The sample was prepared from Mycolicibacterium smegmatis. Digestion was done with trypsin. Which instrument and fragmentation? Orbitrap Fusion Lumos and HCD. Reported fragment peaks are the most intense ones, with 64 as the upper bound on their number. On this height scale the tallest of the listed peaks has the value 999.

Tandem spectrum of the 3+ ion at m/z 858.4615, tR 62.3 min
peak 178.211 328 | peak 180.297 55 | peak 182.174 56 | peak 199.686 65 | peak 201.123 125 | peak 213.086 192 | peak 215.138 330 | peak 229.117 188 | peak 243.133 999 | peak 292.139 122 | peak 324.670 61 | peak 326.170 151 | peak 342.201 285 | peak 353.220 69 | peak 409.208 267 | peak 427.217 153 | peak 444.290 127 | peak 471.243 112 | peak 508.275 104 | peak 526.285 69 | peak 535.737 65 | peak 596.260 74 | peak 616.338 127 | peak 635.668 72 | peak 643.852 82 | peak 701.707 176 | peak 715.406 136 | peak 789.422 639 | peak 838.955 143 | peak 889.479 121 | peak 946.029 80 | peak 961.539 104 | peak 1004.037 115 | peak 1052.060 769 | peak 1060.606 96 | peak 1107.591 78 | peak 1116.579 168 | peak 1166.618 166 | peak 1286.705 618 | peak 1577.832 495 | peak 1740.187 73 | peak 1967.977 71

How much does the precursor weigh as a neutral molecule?
By the relation M = (m/z − 1.00728) × 3, M is 2572.363 Da.

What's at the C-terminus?
That is arginine (R).

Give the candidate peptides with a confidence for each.
IEVEPDLTVPGHPEVFVVGDLVGR
Confidence in the match: high

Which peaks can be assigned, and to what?
int(TV) (201.123), int(PD) (213.086), a2 (215.138), int(EV) (229.117), b2 (243.133), int(PGH) (292.139), int(VEP) (326.170), b3 (342.201), int(PDLT) (427.217), y4 (444.290), b4 (471.243), int(PDLTV) (526.285), y6 (616.338), y12²⁺ (643.852), y7 (715.406), y15²⁺ (789.422), y16²⁺ (838.955), y17²⁺ (889.479), y18²⁺ (946.029), y9 (961.539), y20²⁺ (1052.060), y10 (1060.606), y21²⁺ (1116.579), y12 (1286.705), y15 (1577.832)

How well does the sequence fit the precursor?
Theory gives m/z 858.4585; the error is then +3.5 ppm.

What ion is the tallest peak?
That peak, m/z 243.133, is b2: the first 2 residues (IE), charge 1+.

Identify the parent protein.
FAD-dependent pyridine nucleotide-disulfide oxidoreductase (MSMEI_3376, I7GBB6), residues 297 to 320; the same sequence is also encoded elsewhere (other genes: 1).